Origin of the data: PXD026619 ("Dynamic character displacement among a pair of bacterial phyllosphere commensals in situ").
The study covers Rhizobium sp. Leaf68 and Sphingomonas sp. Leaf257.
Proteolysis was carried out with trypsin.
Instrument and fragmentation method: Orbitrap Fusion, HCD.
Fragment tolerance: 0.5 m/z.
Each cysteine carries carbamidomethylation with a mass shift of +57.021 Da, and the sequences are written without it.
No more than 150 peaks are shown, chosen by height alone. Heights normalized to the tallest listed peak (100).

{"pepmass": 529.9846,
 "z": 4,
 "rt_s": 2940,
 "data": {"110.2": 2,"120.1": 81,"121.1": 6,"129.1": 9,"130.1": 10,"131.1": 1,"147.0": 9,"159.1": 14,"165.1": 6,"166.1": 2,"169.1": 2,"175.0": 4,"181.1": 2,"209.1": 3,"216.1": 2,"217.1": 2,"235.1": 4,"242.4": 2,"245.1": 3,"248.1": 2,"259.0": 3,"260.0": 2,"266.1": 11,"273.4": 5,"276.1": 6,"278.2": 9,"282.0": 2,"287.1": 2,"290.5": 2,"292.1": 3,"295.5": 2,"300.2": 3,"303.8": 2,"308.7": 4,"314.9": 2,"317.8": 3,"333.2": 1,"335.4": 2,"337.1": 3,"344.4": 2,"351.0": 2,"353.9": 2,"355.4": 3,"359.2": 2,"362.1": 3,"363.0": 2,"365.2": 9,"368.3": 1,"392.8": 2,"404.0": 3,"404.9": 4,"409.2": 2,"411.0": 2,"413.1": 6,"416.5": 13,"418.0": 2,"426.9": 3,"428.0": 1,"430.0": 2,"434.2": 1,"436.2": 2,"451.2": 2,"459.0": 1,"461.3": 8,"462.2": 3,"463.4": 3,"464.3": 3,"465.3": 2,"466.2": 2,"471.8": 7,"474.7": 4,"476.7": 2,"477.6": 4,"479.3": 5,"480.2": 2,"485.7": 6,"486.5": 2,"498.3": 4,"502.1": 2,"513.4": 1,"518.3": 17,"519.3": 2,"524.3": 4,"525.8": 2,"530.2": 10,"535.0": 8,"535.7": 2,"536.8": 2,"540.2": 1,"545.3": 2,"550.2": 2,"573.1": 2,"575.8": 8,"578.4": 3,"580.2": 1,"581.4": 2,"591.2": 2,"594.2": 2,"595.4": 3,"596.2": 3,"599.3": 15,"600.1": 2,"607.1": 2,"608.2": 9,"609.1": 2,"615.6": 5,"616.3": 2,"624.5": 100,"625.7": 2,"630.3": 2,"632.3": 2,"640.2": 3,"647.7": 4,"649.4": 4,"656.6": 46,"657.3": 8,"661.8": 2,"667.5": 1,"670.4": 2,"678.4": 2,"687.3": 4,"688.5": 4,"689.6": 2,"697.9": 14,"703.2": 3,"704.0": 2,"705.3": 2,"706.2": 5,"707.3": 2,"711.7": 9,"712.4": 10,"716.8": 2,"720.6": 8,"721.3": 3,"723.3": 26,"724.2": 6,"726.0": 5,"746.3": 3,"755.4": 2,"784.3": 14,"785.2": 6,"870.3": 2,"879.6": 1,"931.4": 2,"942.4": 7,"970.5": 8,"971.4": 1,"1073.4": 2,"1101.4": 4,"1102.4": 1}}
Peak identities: 147.0 = y1, 278.2 = y2, 464.3 = y3, 518.3 = y8++, 575.8 = y9++, 624.5 = y10++, 416.5 = y10+++, 697.9 = y11++, 755.4 = y12++, 266.1 = b3, 365.2 = b4, 479.3 = b5, 608.2 = b6, 723.3 = b7, 870.3 = b8, 130.1 = y1-NH3, 248.1 = b3-H2O, 705.3 = b7-H2O, 706.2 = b7-NH3, 129.1 = b2 or y1-H2O, 120.1 = immonium F, 159.1 = immonium W, 480.2 = b5 isotope, 609.1 = b6 isotope, 707.3 = b7-NH3 isotope, 724.2 = b7 isotope
Match: GAHVNEDFPDRDDANWMK
P(correct): 99%
Elemental formula: C90H129N27O31S | Monoisotopic mass: 2115.9069 Da | Precursor mass error: +1.2 ppm | Matched intensity: 46% | Bonds covered: 11 of 17 | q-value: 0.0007